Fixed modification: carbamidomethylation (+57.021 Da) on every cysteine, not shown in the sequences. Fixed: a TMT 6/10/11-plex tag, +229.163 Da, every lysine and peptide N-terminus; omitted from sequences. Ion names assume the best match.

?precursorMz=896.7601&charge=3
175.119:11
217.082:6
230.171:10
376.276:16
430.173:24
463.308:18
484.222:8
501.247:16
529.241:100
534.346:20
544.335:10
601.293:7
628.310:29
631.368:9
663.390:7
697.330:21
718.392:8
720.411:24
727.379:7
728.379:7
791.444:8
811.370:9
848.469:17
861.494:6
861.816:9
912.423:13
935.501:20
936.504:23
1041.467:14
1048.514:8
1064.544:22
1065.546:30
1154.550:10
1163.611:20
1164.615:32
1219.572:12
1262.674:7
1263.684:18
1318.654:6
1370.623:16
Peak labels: 175.12 -> y1; 230.17 -> tag ion; 544.34 -> b4; 631.37 -> b5; 697.33 -> y5; 718.39 -> b6; 811.37 -> y6; 912.42 -> y7; 1041.47 -> y8; 1048.51 -> b10; 1154.55 -> y9; 1219.57 -> b13; 1318.65 -> b14; 1370.62 -> y11
Candidate: GSGLSSGGTDGGGVSELETNPFYDR
Posterior probability: 99%
Competing matches: none close
Mods: only the fixed ones | Monoisotopic mass: 2687.2514 Da | Precursor error: +2.6 ppm | Matched intensity: 24% | Source protein: ATP synthase mitochondrial F1 complex assembly factor 1 (Predicted), isoform CRA_a (Atpaf1, A6JZ48) | Measured neutral mass: 2687.258 Da | Order taken from the database: G1-L4, G7-D10, S15-E16, P21-D24

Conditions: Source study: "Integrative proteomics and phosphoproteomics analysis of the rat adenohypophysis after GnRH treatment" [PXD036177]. Sample from Rattus norvegicus. Conditions of this sample: material: adenohypophysis; multiplexed conditions: negative control and GnRH (gonadorelin) treated. The peptides come from proteins digested with trypsin. Recorded with HCD fragmentation (instrument: Q Exactive HF).